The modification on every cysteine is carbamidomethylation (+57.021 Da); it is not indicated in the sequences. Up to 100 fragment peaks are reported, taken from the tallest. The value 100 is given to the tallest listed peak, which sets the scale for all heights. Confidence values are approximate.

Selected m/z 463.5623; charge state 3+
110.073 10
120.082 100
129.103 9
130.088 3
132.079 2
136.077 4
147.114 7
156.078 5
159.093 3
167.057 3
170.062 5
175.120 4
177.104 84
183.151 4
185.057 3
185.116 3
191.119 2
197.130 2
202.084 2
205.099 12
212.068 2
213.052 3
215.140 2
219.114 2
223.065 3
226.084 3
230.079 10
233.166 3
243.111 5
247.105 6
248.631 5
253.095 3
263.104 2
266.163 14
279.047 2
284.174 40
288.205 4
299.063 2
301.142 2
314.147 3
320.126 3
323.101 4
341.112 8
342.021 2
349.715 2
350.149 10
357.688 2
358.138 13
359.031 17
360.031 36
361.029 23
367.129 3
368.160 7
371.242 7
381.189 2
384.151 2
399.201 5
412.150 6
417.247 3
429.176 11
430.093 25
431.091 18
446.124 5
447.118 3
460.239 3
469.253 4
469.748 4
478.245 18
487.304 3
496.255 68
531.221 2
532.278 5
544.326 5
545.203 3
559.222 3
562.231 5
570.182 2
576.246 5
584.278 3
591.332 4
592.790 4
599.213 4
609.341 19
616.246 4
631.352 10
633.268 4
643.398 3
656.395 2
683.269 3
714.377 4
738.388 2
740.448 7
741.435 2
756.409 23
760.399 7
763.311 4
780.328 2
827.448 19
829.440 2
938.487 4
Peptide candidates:
#1 GFDNQAFLPDHK (99%)
Modified residues: none; Elemental formula: C63H89N17O19; Precursor mass error: +9.4 ppm; Intensity explained: 63%; Taxon: Homo sapiens; Stretches of unproven order: G1-F2, N4-Q5
Peak identities: 120.082 (Imm-F); 177.104 (a2); 496.255 (y4); 284.174 (y2); 756.409 (y6); 827.448 (y7); 609.341 (y5); 478.245 (y4-H2O); 266.163 (y2-H2O); 358.138 (internal DNQ); 205.099 (b2); 429.176 (internal DNQA); 350.149 (internal PDH); 230.079 (internal DN); 110.073 (Imm-H); 129.103 (y1-H2O); 147.114 (y1); 243.111 (internal NQ); 248.631 (y4^2); 399.201 (y3); 562.231 (b5); 469.253 (y8-H2O^2); 633.268 (b6); 938.487 (y8-NH3); 591.332 (y5-H2O); 763.311 (b7-NH3); 469.748 (y8-NH3^2); 592.790 (y10^2); 616.246 (b6-NH3); 130.088 (y1-NH3); 545.203 (b5-NH3); 253.095 (internal DH); 314.147 (internal NQA); 584.278 (y10-NH3^2); 320.126 (b3); 219.114 (internal AF); 381.189 (y3-H2O); 263.104 (internal FD); 202.084 (internal DN-CO); 191.119 (internal AF-CO)

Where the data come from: In terms of species, the sample is from Homo sapiens. Fragmentation was done with HCD.